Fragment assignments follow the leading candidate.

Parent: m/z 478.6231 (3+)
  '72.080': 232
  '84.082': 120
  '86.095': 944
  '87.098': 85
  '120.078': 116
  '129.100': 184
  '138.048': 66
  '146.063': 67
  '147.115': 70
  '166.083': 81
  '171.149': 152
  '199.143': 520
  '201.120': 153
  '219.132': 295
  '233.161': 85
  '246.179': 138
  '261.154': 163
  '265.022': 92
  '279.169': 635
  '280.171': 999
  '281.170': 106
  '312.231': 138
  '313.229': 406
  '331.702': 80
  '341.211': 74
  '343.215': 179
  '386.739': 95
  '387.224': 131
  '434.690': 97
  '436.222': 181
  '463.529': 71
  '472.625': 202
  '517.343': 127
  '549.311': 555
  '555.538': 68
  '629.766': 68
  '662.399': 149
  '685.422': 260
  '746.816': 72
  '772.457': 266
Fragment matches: 280.17 a3 | 86.10 Imm-L/I | 549.31 b5 | 772.46 y8 | 685.42 y7 | 72.08 Imm-V | 472.63 precursor-18^3 | 436.22 b4 | 343.22 y7^2 | 201.12 y2-17 | 662.40 b6 | 517.34 y5 | 84.08 Imm-K-17 | 386.74 y8^2 | 87.10 Imm-L/I+i | 331.70 b6^2 | 147.12 y1
Top candidate: HAVQLLSPASIVAK, probability 90%
Chemical formula: C65H112N18O18 | Theoretical neutral mass: 1432.8402 Da | Precursor mass error: +5.1 ppm | Explained intensity: 55% | Cleavages seen: 6 of 13 | Source protein: RuvB-like helicase (L484_009480, W9QZR4) | Protein positions: 402-415

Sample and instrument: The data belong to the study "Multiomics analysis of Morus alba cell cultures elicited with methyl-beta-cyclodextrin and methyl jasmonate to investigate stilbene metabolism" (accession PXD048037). Species of origin: Morus alba. Conditions of this sample: material: suspension culture cells; extract: total protein, phenol extraction, tryptic digest; time: 48 h. Protease used: trypsin. Acquisition details: instrument 6550 iFunnel Q-TOF LC/MS, fragmentation CID.